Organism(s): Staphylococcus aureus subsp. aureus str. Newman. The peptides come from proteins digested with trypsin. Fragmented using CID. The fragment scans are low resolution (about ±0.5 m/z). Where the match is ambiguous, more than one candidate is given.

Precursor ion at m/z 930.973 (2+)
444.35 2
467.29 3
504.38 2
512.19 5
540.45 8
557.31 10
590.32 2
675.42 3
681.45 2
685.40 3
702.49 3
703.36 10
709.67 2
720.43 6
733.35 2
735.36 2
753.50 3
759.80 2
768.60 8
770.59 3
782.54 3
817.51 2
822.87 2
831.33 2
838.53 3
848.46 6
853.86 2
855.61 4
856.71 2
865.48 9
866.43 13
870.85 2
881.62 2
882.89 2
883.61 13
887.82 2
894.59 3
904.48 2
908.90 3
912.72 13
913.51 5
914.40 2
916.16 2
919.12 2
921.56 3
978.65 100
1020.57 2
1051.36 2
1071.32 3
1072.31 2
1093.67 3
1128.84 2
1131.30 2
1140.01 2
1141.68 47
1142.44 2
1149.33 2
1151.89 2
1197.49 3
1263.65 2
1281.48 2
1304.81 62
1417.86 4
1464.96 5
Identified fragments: {"467.29": "y3+ +YER", "681.45": "y5+ +TL", "768.60": "y6+ +S", "978.65": "y8+ +PI", "1141.68": "y9+ +Y", "1304.81": "y10+ +Y", "1417.86": "y11+ +I", "709.67": "y11++", "444.35": "b4+", "557.31": "b5+ +I", "720.43": "b6+ +Y", "883.61": "b7+ +Y", "1093.67": "b9+ +PI", "540.45": "b5-NH3+", "702.49": "b6-H2O+", "703.36": "b6-NH3+", "865.48": "b7-H2O+", "866.43": "b7-NH3+", "1263.65": "b11-H2O+", "855.61": "a7+"}
Ranked matches:
1. LTDNIYYPISTLYER (almost certain)
Modifications: none
Calculated monoisotopic mass: 1859.9305 Da
From protein: Anthranilate/para-aminobenzoate synthase component I (pabB, A0A0H3K7H3)
Protein positions: 144-158
Protein's organism: Staphylococcus aureus
Measured neutral mass: 1859.931 Da
Order not shown by the fragments: L1-N4, P8-I9, T11-L12, Y13-R15